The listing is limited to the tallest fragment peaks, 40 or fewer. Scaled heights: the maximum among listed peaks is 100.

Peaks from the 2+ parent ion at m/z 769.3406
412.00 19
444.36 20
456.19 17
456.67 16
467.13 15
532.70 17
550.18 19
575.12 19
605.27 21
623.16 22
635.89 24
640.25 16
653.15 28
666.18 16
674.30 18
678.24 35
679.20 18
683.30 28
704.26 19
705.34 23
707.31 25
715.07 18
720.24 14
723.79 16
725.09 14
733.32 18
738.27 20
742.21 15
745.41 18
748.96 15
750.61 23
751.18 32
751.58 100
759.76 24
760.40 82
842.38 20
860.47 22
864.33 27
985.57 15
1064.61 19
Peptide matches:
1. ATEGDTVADKNC[+57.0215]EK, probability 99%
Precursor error: -3.9 ppm | Intensity explained: 38% | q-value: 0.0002 | From protein: Proteasome subunit beta (AB1Y20_016108, A0AB34K2H2) | Protein's organism: Prymnesium parvum | Order taken from the database: A1-T2, E3-D5, N11-K14
What each peak is: 456.19 (b5-H2O) | 532.70 (y9^2) | 550.18 (y4) | 575.12 (b6) | 674.30 (b7) | 678.24 (y5) | 679.20 (y5 M+1) | 683.30 (y12^2) | 745.41 (b8) | 760.40 (prec-H2O^2) | 842.38 (b9-H2O) | 860.47 (b9) | 864.33 (y7) | 1064.61 (y9)

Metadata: Sample: Prymnesium parvum. Sample conditions: strain: 12B1; material: lyophilized cell pellet; extract: tryptic peptides (urea/SDS lysate). The protease used was trypsin. Mass spectrometer Orbitrap Fusion, fragmentation CID. Low-resolution MS/MS; allow 0.5 m/z on fragment masses.